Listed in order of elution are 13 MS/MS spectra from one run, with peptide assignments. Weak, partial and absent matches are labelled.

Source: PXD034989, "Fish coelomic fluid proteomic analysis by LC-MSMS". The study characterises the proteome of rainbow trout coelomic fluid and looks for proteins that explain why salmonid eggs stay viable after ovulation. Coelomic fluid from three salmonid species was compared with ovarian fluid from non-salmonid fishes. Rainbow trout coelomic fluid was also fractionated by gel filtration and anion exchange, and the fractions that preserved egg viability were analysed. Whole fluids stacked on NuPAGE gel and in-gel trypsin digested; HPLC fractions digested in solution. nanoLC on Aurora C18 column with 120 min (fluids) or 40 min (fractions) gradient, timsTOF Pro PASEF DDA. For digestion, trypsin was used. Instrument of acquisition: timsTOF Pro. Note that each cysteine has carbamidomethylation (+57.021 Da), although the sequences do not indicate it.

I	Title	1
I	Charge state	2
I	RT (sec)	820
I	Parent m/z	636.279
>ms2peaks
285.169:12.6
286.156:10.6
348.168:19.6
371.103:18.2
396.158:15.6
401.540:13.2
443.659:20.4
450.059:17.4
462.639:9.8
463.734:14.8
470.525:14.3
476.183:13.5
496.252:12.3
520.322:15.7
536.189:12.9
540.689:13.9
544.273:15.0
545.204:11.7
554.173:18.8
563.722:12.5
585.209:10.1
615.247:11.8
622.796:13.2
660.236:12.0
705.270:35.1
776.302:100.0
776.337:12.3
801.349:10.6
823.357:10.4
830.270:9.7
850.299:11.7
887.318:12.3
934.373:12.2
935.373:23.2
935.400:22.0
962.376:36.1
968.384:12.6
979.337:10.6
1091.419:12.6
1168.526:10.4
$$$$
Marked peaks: y3 +WYK 496.25, b2 +RE 286.16, b6 705.27, b7 +A 776.30, b8 +W 962.38, y8-18 968.38
Peptide: REDGSCAWYK
Reliability: high, 90%
Competing matches: none in contention
Explained intensity: 30%
Protein match: Metalloproteinase inhibitor 2 (LOC115171819, A0A674DVW2)
Residues whose order the peaks leave open: R1-E2, D3-C6, Y9-K10

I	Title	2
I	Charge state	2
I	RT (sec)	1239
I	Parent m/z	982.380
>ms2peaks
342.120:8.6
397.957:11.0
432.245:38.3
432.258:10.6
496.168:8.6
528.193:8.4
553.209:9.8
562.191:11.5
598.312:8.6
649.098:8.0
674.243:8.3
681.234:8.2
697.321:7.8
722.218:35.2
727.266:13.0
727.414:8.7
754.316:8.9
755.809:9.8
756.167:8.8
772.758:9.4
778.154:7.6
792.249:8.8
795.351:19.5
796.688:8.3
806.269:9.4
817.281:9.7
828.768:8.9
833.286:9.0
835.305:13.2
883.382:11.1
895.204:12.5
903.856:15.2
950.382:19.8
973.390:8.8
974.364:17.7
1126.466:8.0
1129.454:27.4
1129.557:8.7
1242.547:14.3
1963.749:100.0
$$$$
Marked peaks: y4 432.25, y7 +TM(ox)D 795.35, y10 +CSS 1129.45, y11 +I 1242.55, b5 562.19, b6 +C 722.22, b7 +I 835.31, b7-18 817.28, p-64(2+) 950.38, p 1963.75
Peptide: GTCENCICSSTM(ox)DPSTK
Reliability: high, 90%
Competing matches: none in contention
Explained intensity: 50%
Residues whose order the peaks leave open: G1-N5, C8-S10, T11-D13, P14-K17

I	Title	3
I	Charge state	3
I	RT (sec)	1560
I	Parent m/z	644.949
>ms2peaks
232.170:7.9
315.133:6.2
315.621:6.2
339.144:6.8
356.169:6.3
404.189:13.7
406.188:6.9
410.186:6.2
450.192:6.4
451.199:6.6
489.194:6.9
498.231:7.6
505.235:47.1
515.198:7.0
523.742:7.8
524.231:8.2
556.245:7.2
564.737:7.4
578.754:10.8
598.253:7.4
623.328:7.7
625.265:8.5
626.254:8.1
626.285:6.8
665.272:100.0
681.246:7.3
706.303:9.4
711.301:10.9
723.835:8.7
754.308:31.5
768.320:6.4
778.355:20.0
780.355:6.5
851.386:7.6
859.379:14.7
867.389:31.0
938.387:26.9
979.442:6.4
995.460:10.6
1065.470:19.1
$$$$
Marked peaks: y9 1065.47, b5 489.19, b6 +H 626.25, b7 +Q 754.31, b8 +L 867.39, b9 +Q 995.46, b9(2+) 498.23, y9-18(2+) 524.23, b11-17(2+) 626.29, b12-17(2+) 706.30, int. NSH 339.14
Peptide: TDANSHQLQCLCTGNGR via the M+1 peak
Reliability: low, 50%
Competing matches: M(ox)GNHSSPNPQLQCSTMK, very low, 10%
Another sequence also explains some of the peaks.

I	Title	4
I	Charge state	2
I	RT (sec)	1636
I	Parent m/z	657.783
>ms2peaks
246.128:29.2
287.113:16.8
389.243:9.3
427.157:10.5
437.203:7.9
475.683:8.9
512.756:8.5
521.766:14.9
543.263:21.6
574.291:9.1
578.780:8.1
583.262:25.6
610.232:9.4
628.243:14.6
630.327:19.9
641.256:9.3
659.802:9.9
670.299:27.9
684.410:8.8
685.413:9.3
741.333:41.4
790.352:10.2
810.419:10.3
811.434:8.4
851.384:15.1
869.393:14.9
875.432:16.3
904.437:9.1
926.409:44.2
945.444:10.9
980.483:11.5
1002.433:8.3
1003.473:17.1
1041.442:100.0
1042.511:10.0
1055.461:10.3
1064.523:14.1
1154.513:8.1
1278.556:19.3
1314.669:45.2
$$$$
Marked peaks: y4 583.26, y5 +S 670.30, y6 +A 741.33, y7 +Q 869.39, y8 +G 926.41, y9 +D 1041.44, y10 +I 1154.51, y7-18 851.38, b6-17 628.24, a2 246.13
Peptide: CIDGQASFTCR
Reliability: very high, 99%
Competing matches: none in contention
Explained intensity: 46%
Residues whose order the peaks leave open: F8-R11

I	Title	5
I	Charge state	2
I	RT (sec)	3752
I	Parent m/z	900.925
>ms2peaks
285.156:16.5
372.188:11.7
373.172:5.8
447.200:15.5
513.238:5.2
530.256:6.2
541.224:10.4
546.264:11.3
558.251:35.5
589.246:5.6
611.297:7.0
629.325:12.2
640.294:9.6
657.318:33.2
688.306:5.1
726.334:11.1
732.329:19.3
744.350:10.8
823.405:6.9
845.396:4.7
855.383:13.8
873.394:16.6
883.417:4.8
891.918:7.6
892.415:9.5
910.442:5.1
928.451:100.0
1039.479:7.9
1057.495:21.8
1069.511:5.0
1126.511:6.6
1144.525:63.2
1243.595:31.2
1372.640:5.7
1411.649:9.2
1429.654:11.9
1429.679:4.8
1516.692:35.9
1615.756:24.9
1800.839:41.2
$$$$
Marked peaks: y4 447.20, y5 +V 546.26, y7 +GE 732.33, y9 +PV 928.45, y10 +E 1057.50, y11 +S 1144.53, y12 +V 1243.60, y13 +E 1372.64, y14 +G 1429.65, y15 +S 1516.69, y16 +V 1615.76, b3 +NAV 285.16, b4 +S 372.19, b6 +GE 558.25, b7 +V 657.32, b8 +S 744.35, b9 +E 873.39, b11 +PV 1069.51, y9-18 910.44, y10-18 1039.48, y11-18 1126.51, y14-18 1411.65, b6-17 541.22, b7-17 640.29, b8-18 726.33, b9-18 855.38, a6 530.26, a7 629.33, a9 845.40, p-18(2+) 891.92, p-17(2+) 892.42, p 1800.84, int. VSGE 373.17
Peptide: NAVSGEVSEPVGEVFGHS
Reliability: very high, 99%
Competing matches: none in contention
Explained intensity: 94%
Protein match: Uncharacterized LOC115179321 (LOC115179321, A0A674BEB9)
Residues whose order the peaks leave open: N1-A2, P10-V11, G12-E13, F15-S18

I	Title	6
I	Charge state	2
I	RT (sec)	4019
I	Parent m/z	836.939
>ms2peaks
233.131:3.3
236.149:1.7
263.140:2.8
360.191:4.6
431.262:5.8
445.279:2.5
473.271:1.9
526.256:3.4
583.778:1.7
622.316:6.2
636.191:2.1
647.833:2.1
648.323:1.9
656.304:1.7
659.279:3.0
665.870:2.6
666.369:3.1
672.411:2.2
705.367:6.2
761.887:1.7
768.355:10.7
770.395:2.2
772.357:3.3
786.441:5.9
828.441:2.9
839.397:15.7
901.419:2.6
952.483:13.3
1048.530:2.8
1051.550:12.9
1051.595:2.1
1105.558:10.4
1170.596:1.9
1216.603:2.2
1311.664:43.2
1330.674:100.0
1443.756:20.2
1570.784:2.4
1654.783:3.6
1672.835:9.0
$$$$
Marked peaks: y4 526.26, y6 +NQ 768.36, y7 +A 839.40, y8 +I 952.48, y9 +V 1051.55, y11 +PY 1311.66, b2 +VY 263.14, b5 +VPY 622.32, y11-17(2+) 647.83, p-17(2+) 828.44, int. YVP 360.19, int. PYVI 473.27
Peptide: VYVPYVIANQYSTR
Reliability: very high, 99%
Competing matches: none in contention
Explained intensity: 37%
Residues whose order the peaks leave open: V1-Y2, P4-Y5, N9-Q10, Y11-R14

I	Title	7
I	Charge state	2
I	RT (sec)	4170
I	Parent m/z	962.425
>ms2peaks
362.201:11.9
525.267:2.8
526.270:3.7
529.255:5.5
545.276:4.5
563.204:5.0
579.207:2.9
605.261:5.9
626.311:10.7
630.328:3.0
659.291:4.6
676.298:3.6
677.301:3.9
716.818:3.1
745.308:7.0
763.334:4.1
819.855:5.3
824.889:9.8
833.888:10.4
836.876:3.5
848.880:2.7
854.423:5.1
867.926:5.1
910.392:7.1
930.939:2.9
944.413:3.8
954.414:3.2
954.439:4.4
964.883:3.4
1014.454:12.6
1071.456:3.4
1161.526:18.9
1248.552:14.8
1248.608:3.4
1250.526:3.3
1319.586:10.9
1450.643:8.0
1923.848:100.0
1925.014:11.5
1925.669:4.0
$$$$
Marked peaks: y4 362.20, y5 +Y 525.27, y6 +T 626.31, y8 +DL 854.42, y9 +C 1014.45, y10 +F 1161.53, y11 +S 1248.55, y12 +A 1319.59, y13 +M 1450.64, y15(2+) +TS 819.86, b6 605.26, b7 +A 676.30, b8 +S 763.33, b9 +F 910.39, y13-18(2+) 716.82, b8-18 745.31, p 1923.85
Peptide: LDGTSMASFCDLTYGGTK
Reliability: very high, 99%
Competing matches: none in contention
Explained intensity: 68%
Protein match: Complement component 1, q subcomponent, C chain (c1qc, A0A673ZXS5)
Residues whose order the peaks leave open: L1-G3, T4-S5, D11-L12, G15-K18

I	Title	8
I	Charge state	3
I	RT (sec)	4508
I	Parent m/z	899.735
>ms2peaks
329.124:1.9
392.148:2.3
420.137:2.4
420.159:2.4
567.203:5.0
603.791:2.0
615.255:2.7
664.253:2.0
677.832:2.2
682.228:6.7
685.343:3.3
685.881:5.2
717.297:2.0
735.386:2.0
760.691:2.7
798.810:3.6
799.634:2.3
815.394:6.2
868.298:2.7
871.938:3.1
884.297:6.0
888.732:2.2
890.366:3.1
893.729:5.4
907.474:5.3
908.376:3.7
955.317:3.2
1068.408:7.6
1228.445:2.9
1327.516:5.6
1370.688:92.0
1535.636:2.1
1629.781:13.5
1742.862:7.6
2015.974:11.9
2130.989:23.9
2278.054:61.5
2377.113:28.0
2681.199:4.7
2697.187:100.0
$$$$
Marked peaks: y6 685.34, y12 1370.69, y13(2+) +V 735.39, y14 +C 1629.78, y14(2+) 815.39, y15 +L 1742.86, y15(2+) 871.94, y18 +SDA 2015.97, y19 +D 2130.99, y20 +F 2278.05, y21 +V 2377.11, b3 +CCV 420.14, b4 +F 567.20, b5 +D 682.23, b7 +SD 884.30, b8 +A 955.32, b9 +L 1068.41, b10 +C 1228.45, b11 +V 1327.52, a3 392.15, p-18(3+) 893.73, p 2697.19
Peptide: CCVFDSDALCVPPDFTKPGVCPR
Reliability: high, 90%
Competing matches: none in contention
Explained intensity: 88%
Protein match: WAP four-disulfide core domain 2 (A0A674CQ41)
Residues whose order the peaks leave open: S6-D7, P12-K17, P18-R23

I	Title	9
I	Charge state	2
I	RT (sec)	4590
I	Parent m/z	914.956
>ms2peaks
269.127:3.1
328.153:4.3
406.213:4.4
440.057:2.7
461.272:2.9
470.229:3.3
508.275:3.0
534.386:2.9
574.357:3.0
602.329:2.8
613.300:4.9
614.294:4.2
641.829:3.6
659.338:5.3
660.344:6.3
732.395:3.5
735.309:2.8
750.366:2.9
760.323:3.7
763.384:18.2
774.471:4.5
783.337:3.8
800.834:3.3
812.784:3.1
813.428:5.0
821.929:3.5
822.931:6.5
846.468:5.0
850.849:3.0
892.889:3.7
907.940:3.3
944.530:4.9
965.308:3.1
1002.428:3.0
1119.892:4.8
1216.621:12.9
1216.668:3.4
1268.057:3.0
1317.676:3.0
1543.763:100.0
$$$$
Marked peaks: y3 +VCK 406.21, y7 846.47, y11 1216.62, y12 +T 1317.68, y12(2+) 659.34, y14 +PE 1543.76, y15(2+) +V 821.93, b5 613.30, y14-18(2+) 763.38
Peptide: WVPETPGTDVDLLVCK
Reliability: high, 90%
Competing matches: none in contention
Explained intensity: 58%
Residues whose order the peaks leave open: P3-E4, P6-D9, V10-L13, V14-K16

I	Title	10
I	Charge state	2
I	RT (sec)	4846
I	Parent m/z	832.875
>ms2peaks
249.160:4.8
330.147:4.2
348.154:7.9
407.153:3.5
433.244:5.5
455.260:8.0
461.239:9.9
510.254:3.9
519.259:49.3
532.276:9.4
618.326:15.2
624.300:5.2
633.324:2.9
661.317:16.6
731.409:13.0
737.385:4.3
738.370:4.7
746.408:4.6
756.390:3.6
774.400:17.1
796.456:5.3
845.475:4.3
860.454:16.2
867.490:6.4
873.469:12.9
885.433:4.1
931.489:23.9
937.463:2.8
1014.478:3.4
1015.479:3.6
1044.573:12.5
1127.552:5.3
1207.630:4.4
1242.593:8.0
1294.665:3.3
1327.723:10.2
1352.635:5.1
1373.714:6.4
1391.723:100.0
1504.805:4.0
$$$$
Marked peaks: y4 510.25, y6 +DI 738.37, y7 +F 885.43, y8 +E 1014.48, y9 +I 1127.55, y10 +D 1242.59, y11-18 1352.64, y8 13C 1015.48
Peptide: MYQDIEFDIESFK
Reliability: high, 90%
Competing matches: none in contention
Explained intensity: 9%
Residues whose order the peaks leave open: M1-Q3, D8-I9, E10-K13

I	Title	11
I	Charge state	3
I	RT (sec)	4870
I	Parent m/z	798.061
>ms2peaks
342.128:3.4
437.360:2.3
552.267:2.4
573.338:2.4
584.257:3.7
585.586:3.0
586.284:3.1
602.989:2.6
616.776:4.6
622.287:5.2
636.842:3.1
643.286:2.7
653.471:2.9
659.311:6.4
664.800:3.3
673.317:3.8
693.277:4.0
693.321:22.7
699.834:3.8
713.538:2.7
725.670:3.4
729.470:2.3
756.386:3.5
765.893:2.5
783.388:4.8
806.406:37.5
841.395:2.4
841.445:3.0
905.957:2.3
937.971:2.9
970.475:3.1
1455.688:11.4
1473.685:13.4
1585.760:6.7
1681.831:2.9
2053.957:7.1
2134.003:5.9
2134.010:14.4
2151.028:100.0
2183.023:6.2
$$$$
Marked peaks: y5 622.29, y6 +A 693.32, y7 +L 806.41, y17 2053.96, y18 +P 2151.03, b13 1473.69, y18-17 2134.00, b13-18 1455.69, b15-18 1681.83, int. PDE 342.13, int. PDEEL 584.26
Peptide: AGLPDEELKEYNNLLANMETK
Reliability: high, 90%
Competing matches: none in contention
Explained intensity: 66%
Residues whose order the peaks leave open: A1-L3, D5-N13, N17-K21

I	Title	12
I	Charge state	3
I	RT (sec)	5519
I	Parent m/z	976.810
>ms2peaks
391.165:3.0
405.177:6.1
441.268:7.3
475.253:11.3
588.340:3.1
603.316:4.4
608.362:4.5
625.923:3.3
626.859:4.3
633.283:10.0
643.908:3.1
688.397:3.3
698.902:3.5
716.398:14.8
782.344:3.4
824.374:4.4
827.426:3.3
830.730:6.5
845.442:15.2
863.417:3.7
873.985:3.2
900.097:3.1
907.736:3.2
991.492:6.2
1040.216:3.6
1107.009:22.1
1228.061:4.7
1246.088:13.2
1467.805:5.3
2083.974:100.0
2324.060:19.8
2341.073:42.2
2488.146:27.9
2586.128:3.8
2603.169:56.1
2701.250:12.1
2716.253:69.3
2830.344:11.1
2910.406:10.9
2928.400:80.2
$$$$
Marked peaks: y8 991.49, y18 2083.97, y19(2+) +E 1107.01, y20 +Q 2341.07, y21 +F 2488.15, y22 +D 2603.17, y23 +L 2716.25, b4 441.27, b5 +F 588.34, b6 +Q 716.40, b7 +E 845.44, b21(2+) 1228.06, y20-17 2324.06, y22-17 2586.13, b7-18 827.43, a6 688.40, p 2928.40, int. FQE 405.18
Peptide: VLLDFQEPFDVEGHPDVPCPYDVLK
Reliability: high, 90%
Competing matches: none in contention
Explained intensity: 79%
Protein match: MBL associated serine protease 2 (masp2, A0A674CWZ2)
Residues whose order the peaks leave open: V1-L2, P8-V17, P18-Y21, D22-K25

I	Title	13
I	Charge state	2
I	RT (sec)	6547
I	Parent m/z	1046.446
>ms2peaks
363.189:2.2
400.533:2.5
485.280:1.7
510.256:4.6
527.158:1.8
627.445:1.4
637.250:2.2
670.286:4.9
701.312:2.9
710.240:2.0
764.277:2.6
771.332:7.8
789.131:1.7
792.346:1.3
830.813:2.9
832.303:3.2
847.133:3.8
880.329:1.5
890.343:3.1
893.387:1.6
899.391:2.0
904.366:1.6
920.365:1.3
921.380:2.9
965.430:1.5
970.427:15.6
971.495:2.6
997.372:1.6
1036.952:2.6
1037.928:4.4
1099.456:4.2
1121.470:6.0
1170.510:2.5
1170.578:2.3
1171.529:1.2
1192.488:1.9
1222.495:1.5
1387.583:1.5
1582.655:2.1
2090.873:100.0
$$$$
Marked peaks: y3 +DTK 363.19, y4 +F 510.26, y5 +C 670.29, y6 +T 771.33, y7 +Q 899.39, y8 +A 970.43, y10 +AE 1170.51, b7 792.35, b8 +E 921.38, b10 +AE 1121.47, b11 +A 1192.49, y15-18(2+) 880.33, a8 893.39, p 2090.87
Peptide: VLTTCCGEAEAQTCFDTK via the M+1 peak
Reliability: high, 90%
Competing matches: none in contention
Explained intensity: 72%
Residues whose order the peaks leave open: V1-G7, A9-E10, D16-K18